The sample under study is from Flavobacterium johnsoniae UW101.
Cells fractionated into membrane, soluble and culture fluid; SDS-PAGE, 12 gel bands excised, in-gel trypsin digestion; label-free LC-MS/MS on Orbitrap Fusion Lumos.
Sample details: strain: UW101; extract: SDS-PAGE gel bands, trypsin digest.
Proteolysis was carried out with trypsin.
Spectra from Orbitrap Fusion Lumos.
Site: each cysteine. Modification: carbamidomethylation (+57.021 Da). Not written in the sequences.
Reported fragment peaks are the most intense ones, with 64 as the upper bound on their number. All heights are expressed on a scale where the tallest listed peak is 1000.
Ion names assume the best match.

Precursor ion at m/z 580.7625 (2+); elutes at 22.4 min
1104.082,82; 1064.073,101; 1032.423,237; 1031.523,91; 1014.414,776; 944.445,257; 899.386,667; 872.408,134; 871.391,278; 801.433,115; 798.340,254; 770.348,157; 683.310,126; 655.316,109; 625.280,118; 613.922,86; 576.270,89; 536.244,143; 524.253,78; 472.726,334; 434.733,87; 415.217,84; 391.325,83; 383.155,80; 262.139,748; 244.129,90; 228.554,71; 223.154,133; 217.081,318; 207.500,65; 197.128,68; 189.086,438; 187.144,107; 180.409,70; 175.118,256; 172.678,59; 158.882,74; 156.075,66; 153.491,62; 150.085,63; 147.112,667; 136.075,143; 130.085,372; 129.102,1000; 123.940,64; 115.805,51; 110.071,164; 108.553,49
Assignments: 147.112 y(1), 262.139 y(2), 625.280 y(5), 944.445 y(7), 472.726 y(7) 2+, 217.081 b(2), 536.244 b(4), 683.310 b(5), 770.348 b(6), 899.386 b(7), 1014.414 b(8), 129.102 y(1)-H2O, 130.085 y(1)-NH3, 244.129 y(2)-H2O, 189.086 a(2), 655.316 a(5), 871.391 a(7), 136.075 imm. Y
Peptide matches:
1. SEYRFSEDK - firm, 99%
PTMs: none
Theoretical neutral mass: 1159.5146 Da
Mass error: -3.5 ppm
Bond coverage: 6 of 8
From protein: Outer membrane protein beta-barrel domain-containing protein (Fjoh_1517, A5FJR6)
Location: 36-44
Protein's organism: Flavobacterium johnsoniae
Residues whose order the peaks leave open: S1-E2, Y3-R4